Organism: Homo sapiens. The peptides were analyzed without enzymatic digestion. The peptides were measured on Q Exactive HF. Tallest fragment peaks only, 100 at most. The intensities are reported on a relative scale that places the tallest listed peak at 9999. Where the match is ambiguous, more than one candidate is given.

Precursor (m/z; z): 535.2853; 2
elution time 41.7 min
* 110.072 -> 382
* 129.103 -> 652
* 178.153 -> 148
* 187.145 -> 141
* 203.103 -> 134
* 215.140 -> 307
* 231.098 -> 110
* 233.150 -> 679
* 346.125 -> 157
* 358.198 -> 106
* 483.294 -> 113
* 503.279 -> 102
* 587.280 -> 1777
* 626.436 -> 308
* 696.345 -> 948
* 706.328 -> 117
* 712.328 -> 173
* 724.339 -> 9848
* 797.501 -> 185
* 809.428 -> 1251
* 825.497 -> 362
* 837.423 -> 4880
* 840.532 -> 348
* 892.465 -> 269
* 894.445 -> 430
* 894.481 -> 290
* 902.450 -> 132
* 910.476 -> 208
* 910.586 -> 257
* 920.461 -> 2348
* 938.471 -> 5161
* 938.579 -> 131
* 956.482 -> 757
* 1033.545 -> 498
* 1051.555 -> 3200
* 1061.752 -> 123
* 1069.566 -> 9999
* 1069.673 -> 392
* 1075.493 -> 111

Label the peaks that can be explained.
1069.566 -> precursor, 724.339 -> b6, 938.471 -> b8, 837.423 -> b7, 920.461 -> b8-H2O, 587.280 -> b5, 809.428 -> a7, 696.345 -> a6, 233.150 -> y2, 110.072 -> H immonium, 215.140 -> y2-H2O, 910.476 -> a8, 706.328 -> b6-H2O, 483.294 -> y4

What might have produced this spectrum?
RESVDHLTI - 0.98